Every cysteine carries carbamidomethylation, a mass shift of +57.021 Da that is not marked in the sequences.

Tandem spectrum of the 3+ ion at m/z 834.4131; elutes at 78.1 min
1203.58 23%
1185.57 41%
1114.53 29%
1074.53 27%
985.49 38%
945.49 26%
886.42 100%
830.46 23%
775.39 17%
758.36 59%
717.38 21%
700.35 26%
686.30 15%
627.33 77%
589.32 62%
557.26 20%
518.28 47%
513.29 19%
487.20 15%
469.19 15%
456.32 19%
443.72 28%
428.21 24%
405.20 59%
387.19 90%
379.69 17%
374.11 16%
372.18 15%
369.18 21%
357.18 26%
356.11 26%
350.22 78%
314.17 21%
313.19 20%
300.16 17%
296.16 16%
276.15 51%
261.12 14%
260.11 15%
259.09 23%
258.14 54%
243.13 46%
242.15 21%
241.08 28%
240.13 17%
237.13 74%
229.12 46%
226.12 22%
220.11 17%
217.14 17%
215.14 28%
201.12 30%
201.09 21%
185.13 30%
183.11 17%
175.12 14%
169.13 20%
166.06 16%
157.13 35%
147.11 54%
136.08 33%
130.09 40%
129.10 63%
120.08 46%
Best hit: VHLYNMQVEALEEDLQAIEEK (firm, 99%)
Chemical formula: C109H173N27O38S | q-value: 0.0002 | Organism: Treponema denticola | Order not fixed by the main ion series: V1-H2
What each peak is:
ion	m/z
b7	886.42
y3-H2O	387.19
b3	350.22
b5	627.33
b2	237.13
y1-H2O	129.10
y5	589.32
b6	758.36
y3	405.20
y2-H2O	258.14
y1	147.11
y2	276.15
y4	518.28
internal-VE	229.12
internal-LE	243.13
b10	1185.57
y1-NH3	130.09
b8	985.49
internal-AL-CO	157.13
imm(Y)	136.08
internal-AL	185.13
internal-VE-CO	201.12
b9	1114.53
internal-LE-CO	215.14
b7++	443.72
internal-EE-H2O	241.08
y9	1074.53
y6-NH3	700.35
internal-QVE	357.18
y8	945.49
internal-QVEA	428.21
internal-EE	259.09
y7	830.46
y10	1203.58
internal-EA	201.09
b5++	314.17
y6	717.38
internal-LQ	242.15
internal-LQA	313.19
b4	513.29
b6++	379.69
internal-VEA	300.16
internal-MQ	260.11
internal-LEED	487.20
internal-LEE	372.18

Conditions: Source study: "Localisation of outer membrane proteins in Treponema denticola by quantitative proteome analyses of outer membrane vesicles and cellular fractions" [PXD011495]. Sample from Treponema denticola ATCC 35405. Sample conditions: strain: ATCC 35405. The enzyme used for digestion was trypsin. These spectra were measured on Q Exactive.